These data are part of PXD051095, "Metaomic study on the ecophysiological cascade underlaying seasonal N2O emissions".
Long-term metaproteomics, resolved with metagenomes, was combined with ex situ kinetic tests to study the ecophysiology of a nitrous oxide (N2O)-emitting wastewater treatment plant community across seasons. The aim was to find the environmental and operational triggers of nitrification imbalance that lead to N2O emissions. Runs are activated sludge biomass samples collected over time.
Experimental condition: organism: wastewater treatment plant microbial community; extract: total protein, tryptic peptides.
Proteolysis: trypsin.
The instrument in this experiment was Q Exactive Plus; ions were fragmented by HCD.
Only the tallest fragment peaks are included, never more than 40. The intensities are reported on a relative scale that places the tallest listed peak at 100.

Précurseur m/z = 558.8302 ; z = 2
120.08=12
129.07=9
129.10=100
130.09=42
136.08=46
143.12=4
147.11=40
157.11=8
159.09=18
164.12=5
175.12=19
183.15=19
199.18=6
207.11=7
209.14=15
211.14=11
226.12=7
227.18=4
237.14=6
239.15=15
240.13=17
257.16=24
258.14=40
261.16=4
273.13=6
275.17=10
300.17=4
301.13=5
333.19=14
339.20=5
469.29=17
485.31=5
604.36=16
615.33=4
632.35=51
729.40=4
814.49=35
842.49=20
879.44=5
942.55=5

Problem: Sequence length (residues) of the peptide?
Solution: 9 residues in total.

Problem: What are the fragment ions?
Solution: y1-H2O = 129.10 | b5 = 632.35 | imm. Y = 136.08 | y1-NH3 = 130.09 | y2-NH3 = 258.14 | y1 = 147.11 | a7 = 814.49 | y2-H2O = 257.16 | b7 = 842.49 | int. PI-CO = 183.15 | b4 = 469.29 | a5 = 604.36 | int. PI = 211.14 | y2 = 275.17 | y4 = 485.31 | int. PIQ = 339.20 | b6 = 729.40 | b5-NH3 = 615.33

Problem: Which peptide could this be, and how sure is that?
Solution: RQLAYPIQK (very high)

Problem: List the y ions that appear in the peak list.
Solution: y1, y2 and y4.

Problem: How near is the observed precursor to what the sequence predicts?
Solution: Theoretical m/z = 558.8298, thus error = +0.6 ppm.

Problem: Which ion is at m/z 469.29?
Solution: The ion observed at m/z 469.29 is b4. It represents the first 4 residues (RQLA), charge 1+.

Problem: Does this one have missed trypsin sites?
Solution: The enzyme failed to cut after R1, giving a count of 1.